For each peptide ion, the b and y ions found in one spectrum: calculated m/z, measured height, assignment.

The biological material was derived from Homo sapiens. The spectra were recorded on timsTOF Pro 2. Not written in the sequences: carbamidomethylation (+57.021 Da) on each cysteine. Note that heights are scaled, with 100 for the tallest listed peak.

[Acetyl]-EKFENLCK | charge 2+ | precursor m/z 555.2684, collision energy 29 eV
300.1554,59 (b2)
307.1435,84 (y2)
420.2275,96 (y3)
447.2238,56 (b3)
534.2704,43 (y4)
576.2664,62 (b4)
663.3130,91 (y5)
803.3934,69 (b6)
810.3815,100 (y6)
938.4764,25 (y7)

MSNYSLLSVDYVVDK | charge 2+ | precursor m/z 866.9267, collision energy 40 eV
262.1397,65 (y2)
333.1227,63 (b3)
361.2082,76 (y3)
460.2766,51 (y4)
496.1860,34 (b4)
583.2181,33 (b5)
623.3399,44 (y5)
696.3021,44 (b6)
738.3668,100 (y6)
809.3862,50 (b7)
837.4352,55 (y7)
896.4182,38 (b8)
924.4673,40 (y8)
995.4866,35 (b9)
1037.5514,35 (y9)
1150.6354,25 (y10)
1237.6675,12 (y11)
1400.7308,42 (y12)

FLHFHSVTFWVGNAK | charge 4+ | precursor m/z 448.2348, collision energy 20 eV
337.6847,40 (y6²⁺)
385.1927,43 (b6²⁺)
389.2143,46 (y4)
398.2187,23 (b3)
485.2507,39 (b8²⁺)
488.2827,100 (y5)
511.2769,62 (y9²⁺)
545.2871,53 (b4)
558.7849,45 (b9²⁺)
651.8246,61 (b10²⁺)
682.3460,41 (b5)
696.8566,36 (y12²⁺)
765.3860,43 (y13²⁺)
868.4464,7 (b7)
969.4941,20 (b8)
1116.5625,27 (b9)

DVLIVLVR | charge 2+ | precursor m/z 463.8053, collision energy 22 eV
215.1026,18 (b2)
274.1874,13 (y2)
328.1867,28 (b3)
387.2714,20 (y3)
441.2708,9 (b4)
486.3398,43 (y4)
540.3392,12 (b5)
599.4239,45 (y5)
712.5080,100 (y6)
752.4916,12 (b7)

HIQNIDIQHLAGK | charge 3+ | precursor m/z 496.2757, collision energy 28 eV
204.1343,82 (y2)
251.1503,61 (b2)
275.1714,54 (y3)
361.1850,87 (b6²⁺)
379.2088,34 (b3)
388.2554,36 (y4)
493.2518,58 (b4)
497.7876,95 (y9²⁺)
525.3143,44 (y5)
550.2858,48 (b9²⁺)
554.8091,14 (y10²⁺)
606.3358,53 (b5)
653.3729,79 (y6)
721.3628,100 (b6)
766.4570,27 (y7)
834.4468,40 (b7)
881.4839,54 (y8)
962.5054,36 (b8)
994.5680,7 (y9)

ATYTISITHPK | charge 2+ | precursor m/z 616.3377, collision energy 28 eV
244.1656,29 (y2)
381.2245,40 (y3)
437.2031,45 (b4)
482.2722,33 (y4)
550.2872,71 (b5)
595.3562,42 (y5)
682.3882,62 (y6)
750.4033,36 (b7)
795.4723,100 (y7)
851.4509,13 (b8)
896.5200,56 (y8)
988.5098,44 (b9)
1059.5834,50 (y9)

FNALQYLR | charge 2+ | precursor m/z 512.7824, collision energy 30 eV
262.1186,70 (b2)
333.1557,24 (b3)
451.2664,79 (y3)
574.2984,52 (b5)
579.3250,81 (y4)
692.4090,82 (y5)
763.4461,100 (y6)
877.4890,63 (y7)

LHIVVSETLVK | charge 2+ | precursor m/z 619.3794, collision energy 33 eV
251.1503,55 (b2)
364.2343,65 (b3)
463.3027,28 (b4)
562.3712,31 (b5)
589.3555,67 (y5)
649.4032,42 (b6)
676.3876,54 (y6)
775.4560,26 (y7)
778.4457,21 (b7)
874.5244,75 (y8)
879.4935,51 (b8)
987.6085,100 (y9)
992.5775,62 (b9)
1091.6459,45 (b10)

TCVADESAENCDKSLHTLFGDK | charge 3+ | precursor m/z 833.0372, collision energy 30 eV
262.0856,70 (b2)
361.1540,49 (b3)
409.2138,87 (y7²⁺)
432.1911,81 (b4)
573.3193,82 (y10²⁺)
710.8481,53 (y12²⁺)
767.8696,82 (y13²⁺)
784.3036,87 (b14²⁺)
817.4203,75 (y7)
832.3909,74 (y14²⁺)
834.3298,44 (b8)
867.9094,100 (y15²⁺)
911.4254,74 (y16²⁺)
1033.4602,52 (y18²⁺)
1068.9788,41 (y19²⁺)
1118.4858,6 (b20²⁺)
1118.5129,81 (y20²⁺)

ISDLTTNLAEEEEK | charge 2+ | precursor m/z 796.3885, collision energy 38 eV
316.1503,37 (b3)
429.2344,51 (b4)
530.2820,47 (b5)
534.2406,72 (y4)
663.2832,100 (y5)
734.3203,35 (y6)
847.4044,31 (y7)
858.4567,27 (b8)
929.4938,38 (b9)
961.4473,48 (y8)
1058.5364,33 (b10)
1062.4950,39 (y9)
1163.5426,75 (y10)
1391.6537,59 (y12)
1478.6857,23 (y13)